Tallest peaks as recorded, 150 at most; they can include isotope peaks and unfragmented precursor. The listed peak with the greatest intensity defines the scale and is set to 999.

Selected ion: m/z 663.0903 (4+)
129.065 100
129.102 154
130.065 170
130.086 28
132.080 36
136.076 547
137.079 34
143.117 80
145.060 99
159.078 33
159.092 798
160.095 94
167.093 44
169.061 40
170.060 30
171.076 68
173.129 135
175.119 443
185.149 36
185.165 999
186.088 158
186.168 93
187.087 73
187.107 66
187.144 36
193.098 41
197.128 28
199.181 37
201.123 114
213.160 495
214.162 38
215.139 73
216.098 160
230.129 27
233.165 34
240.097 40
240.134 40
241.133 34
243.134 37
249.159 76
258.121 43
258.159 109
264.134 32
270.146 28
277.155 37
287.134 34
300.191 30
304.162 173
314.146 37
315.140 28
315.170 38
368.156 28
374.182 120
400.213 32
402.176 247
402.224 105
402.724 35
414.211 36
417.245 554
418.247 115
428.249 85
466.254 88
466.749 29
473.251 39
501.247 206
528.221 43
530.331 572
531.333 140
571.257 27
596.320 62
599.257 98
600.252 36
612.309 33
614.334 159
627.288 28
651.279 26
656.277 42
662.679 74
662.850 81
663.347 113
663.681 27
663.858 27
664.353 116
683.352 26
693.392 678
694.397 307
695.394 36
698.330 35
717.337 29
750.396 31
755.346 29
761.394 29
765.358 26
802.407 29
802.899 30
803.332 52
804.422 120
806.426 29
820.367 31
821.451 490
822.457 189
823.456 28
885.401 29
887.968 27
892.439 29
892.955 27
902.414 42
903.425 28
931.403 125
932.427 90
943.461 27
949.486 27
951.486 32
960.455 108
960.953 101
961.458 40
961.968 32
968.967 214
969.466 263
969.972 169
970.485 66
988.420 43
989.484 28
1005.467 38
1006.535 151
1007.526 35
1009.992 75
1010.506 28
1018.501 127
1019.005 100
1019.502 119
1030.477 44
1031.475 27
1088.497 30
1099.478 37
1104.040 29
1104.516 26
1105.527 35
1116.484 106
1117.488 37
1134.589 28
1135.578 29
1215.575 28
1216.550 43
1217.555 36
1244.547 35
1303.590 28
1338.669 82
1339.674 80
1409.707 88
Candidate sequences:
1) VLSGAWVGFEH(cam)AGFQGQQYILER	80%
2) VLSGAWVGFE(cam)HAGFQGQQYILER	5%
Positional isomers that this scan does not fully resolve.
Protein's organism: Homo sapiens
Fragment annotation (top candidate):
- 129.065: int(GA)
- 136.076: imm Y
- 137.079: imm Y M+1
- 145.060: int(SG)
- 159.092: imm W
- 160.095: imm W M+1
- 173.129: int(LS-CO)
- 175.119: y1
- 185.165: a2
- 186.088: int(QG)
- 186.168: a2 M+1
- 201.123: int(LS)
- 213.160: b2
- 214.162: b2 M+1
- 215.139: int(LE-CO)
- 216.098: int(SGA)
- 230.129: int(AW-CO)
- 243.134: int(LE)
- 249.159: int(YI-CO)
- 258.121: int(AW)
- 277.155: int(YI)
- 287.134: y2-NH3
- 300.191: b3
- 304.162: y2
- 314.146: int(QGQ)
- 402.176: int(SGAW)
- 402.224: y6-H2O++
- 402.724: y6-H2O++ M+1
- 414.211: int(GAWV)
- 417.245: y3
- 418.247: y3 M+1
- 428.249: b5
- 466.254: y7-H2O++
- 466.749: y7-NH3++
- 528.221: int(GFEH(cam))
- 530.331: y4
- 531.333: y4 M+1
- 596.320: b6-H2O
- 614.334: b6
- 693.392: y5
- 694.397: y5 M+1
- 695.394: y5 M+2
- 802.407: y13++
- 804.422: y6-NH3
- 821.451: y6
- 822.457: y6 M+1
- 823.456: y6 M+2
- 960.455: y16-NH3++
- 960.953: y16-NH3++ M+1
- 961.458: y16-NH3++ M+2
- 968.967: y16++
- 969.466: y16++ M+1
- 969.972: y16++ M+2
- 1006.535: y8
- 1009.992: y17-NH3++
- 1018.501: y17++
- 1019.005: y17++ M+1
- 1019.502: y17++ M+2
- 1134.589: y9
- 1338.669: y11
- 1339.674: y11 M+1
- 1409.707: y12

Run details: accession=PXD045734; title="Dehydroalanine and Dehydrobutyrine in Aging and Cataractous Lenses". The biological material was derived from Homo sapiens. Recorded for this sample: material: lens fiber cells; extract: urea-insoluble fraction; lens region: outer nucleus. The protease here was trypsin. Precursors were fragmented using HCD; instrument: Q Exactive.